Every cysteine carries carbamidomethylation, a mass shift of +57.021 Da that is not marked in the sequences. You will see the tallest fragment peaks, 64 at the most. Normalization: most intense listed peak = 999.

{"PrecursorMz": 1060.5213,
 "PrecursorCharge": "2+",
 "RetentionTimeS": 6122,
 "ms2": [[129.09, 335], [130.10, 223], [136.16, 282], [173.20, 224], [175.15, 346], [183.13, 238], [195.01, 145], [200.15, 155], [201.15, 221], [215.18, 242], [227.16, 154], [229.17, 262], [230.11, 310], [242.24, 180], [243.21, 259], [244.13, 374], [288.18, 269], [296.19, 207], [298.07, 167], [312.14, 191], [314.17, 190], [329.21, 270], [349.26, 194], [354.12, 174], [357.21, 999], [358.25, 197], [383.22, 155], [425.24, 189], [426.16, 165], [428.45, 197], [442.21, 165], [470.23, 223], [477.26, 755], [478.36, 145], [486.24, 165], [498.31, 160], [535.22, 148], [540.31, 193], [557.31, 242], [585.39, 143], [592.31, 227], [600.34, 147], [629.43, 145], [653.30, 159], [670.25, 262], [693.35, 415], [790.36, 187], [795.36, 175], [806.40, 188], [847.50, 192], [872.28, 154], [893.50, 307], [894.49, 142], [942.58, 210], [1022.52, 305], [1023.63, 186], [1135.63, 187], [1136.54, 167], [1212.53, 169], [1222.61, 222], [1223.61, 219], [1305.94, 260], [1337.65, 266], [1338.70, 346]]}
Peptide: IDQIEALDSIESITDGASSR
Est. probability: 99%
Mods: none; Monoisotopic mass: 2119.0281 Da; Precursor error: -0.0 ppm; Matched intensity: 48%; Protein: Fatty acid synthase (MSMEI_4637, I7GCU8); Position in protein: 1811-1830; Order not shown by the fragments: I1-D2, E5-A6, G16-A17
What each peak is: y1 = 175.15, y3 = 349.26, y5 = 477.26, y6 = 592.31, y7 = 693.35, y8 = 806.40, y9 = 893.50, y10 = 1022.52, y11 = 1135.63, y12 = 1222.61, y13 = 1337.65, b2 = 229.17, b3 = 357.21, b4 = 470.23, b6 = 670.25, y2-H2O = 244.13, b6-NH3 = 653.30, a2 = 201.15, a3 = 329.21, a4 = 442.21, b3 M+1 = 358.25, y5 M+1 = 478.36, y9 M+1 = 894.49, y10 M+1 = 1023.63, y11 M+1 = 1136.54

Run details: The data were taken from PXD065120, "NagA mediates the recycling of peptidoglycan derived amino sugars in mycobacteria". Taxonomy: Mycolicibacterium smegmatis. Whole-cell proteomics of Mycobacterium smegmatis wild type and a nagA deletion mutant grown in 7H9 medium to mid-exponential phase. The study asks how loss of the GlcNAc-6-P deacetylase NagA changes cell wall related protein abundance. Experimental condition: material: whole cells; medium: Middlebrook 7H9; time: mid-exponential phase (OD600 0.8); genotype: nagA deletion mutant. Proteolytic enzyme: trypsin. For these measurements the instrument was Orbitrap Fusion. Low-resolution MS/MS; allow 0.5 m/z on fragment masses.